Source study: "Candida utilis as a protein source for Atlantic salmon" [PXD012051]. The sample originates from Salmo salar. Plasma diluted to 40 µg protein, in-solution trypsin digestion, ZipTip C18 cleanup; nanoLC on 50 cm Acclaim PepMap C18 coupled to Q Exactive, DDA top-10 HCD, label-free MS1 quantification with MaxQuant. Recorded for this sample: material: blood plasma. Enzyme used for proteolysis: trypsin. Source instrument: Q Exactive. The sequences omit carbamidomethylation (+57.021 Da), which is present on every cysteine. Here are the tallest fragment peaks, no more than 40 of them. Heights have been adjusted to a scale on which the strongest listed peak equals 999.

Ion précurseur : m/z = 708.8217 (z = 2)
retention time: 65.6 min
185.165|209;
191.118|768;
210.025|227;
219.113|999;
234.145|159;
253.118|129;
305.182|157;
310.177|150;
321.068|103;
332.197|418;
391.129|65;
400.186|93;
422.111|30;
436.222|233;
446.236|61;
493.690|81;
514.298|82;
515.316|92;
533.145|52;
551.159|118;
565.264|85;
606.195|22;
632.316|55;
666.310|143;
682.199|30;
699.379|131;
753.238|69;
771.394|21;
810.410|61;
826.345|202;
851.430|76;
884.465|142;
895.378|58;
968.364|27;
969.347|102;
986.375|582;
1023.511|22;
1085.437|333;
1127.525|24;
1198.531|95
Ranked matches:
1. AFLVCCTEMASK, 0.99
Elemental formula: C59H97N15O19S3 | Calculated mass: 1415.6247 Da | Precursor mass error: +2.9 ppm | Bond coverage: 9 of 11 | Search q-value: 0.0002 | Measured neutral mass: 1415.629 Da | Termini: one end was not made by the enzyme | Order taken from the database: A1-F2, S11-K12
Explained peaks:
- a2, 191.118
- b2, 219.113
- y2, 234.145
- y3, 305.182
- int CC, 321.068
- b3, 332.197
- int CTE, 391.129
- y4, 436.222
- y8^2, 493.690
- int CCTE, 551.159
- y5, 565.264
- y6, 666.310
- y7, 826.345
- y8-H2O, 968.364
- y8-NH3, 969.347
- y8, 986.375
- y9, 1085.437
- y10, 1198.531